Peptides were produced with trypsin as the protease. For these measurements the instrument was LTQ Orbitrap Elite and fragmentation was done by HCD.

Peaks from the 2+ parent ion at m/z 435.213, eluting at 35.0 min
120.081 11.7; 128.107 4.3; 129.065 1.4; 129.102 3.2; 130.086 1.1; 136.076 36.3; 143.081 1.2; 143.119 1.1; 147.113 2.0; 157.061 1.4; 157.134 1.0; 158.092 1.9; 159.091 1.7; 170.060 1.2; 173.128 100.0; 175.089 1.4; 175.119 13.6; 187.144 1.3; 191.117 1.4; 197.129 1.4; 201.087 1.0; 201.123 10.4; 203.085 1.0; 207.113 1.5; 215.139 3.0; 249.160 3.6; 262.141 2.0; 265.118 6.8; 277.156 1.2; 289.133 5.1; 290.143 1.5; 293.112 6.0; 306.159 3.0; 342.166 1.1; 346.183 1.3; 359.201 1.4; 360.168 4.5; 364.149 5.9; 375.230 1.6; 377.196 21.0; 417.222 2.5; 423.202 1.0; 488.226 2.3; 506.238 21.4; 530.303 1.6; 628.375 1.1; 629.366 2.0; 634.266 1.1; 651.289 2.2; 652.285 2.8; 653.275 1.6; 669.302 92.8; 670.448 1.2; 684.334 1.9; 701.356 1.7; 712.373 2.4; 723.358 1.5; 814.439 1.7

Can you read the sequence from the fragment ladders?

A neutral mass of 868.411 Da follows from the precursor at m/z 435.213 with charge 2+.

y series, read from the C-terminus, starting from water plus a proton (19.018):
y1 175.119: +156.101 = R
y2 306.159: +131.040 = M
y3 377.196: +71.037 = A
y4 506.238: +129.042 = E
y5 669.302: +163.064 = Y
Interval from the last y ion to the full peptide (MH+): 200.12 = a gap (could be L/I + S, or T + V, in either order)

What the steps support is <gap 200.12>YEAMR; they leave the rest open.

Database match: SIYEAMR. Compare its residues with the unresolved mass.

SI weighs 200.116, for the gap of 200.12.
The whole peptide comes to 868.411 Da, against 868.411 measured.

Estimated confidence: secure, 99%
Peak identities:
* 136.076 = immonium Y
* 158.092 = y1-NH3
* 173.128 = a2
* 175.089 = internal-AM-CO
* 175.119 = y1
* 201.087 = internal-EA
* 201.123 = b2
* 203.085 = internal-AM
* 249.160 = internal-IY-CO
* 265.118 = internal-YE-CO
* 277.156 = internal-IY
* 289.133 = y2-NH3
* 293.112 = internal-YE
* 306.159 = y2
* 360.168 = y3-NH3
* 364.149 = internal-YEA
* 377.196 = y3
* 488.226 = y4-H2O
* 506.238 = y4
* 651.289 = y5-H2O
* 669.302 = y5